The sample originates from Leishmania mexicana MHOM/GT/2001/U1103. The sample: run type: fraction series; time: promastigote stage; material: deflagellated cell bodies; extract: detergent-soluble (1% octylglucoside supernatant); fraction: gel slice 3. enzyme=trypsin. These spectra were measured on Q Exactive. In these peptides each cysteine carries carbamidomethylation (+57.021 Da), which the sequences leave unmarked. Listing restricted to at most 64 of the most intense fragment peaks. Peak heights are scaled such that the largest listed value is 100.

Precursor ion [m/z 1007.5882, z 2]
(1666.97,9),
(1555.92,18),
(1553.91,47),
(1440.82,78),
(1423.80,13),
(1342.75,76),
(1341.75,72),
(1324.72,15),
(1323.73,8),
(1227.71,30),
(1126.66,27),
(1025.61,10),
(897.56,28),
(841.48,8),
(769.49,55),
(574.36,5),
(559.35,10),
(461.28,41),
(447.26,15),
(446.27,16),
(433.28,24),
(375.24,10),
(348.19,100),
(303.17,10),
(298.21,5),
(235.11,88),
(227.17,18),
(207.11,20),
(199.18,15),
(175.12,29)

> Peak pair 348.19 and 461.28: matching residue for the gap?
The gap is 113.09, which matches leucine or isoleucine (L/I), residue mass 113.08.

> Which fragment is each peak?
175.12 y(1)
375.24 y(3)
446.27 y(4)
559.35 y(5)
769.49 y(7)
897.56 y(8)
1025.61 y(9)
1126.66 y(10)
1227.71 y(11)
1341.75 y(12)
1440.82 y(13)
1553.91 y(14)
1666.97 y(15)
235.11 b(2)
348.19 b(3)
461.28 b(4)
574.36 b(5)
1342.75 b(12)
1323.73 y(12)-H2O
1423.80 y(13)-NH3
1324.72 b(12)-H2O
207.11 a(2)
433.28 a(4)
199.18 LI-CO internal
227.17 LI internal
298.21 ALI internal

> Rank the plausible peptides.
YALIIVNTTQQPLLASLR 99%

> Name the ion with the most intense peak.
Ion b(3) is the peak at m/z 348.19: the first 3 residues (YAL), charge 1+.

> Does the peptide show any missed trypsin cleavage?
None were missed.

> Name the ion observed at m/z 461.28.
The peak at m/z 461.28 comes from b(4), that is, the first 4 residues (YALI), charge 1+.

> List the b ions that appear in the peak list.
b2, b3, b4, b5 and b12.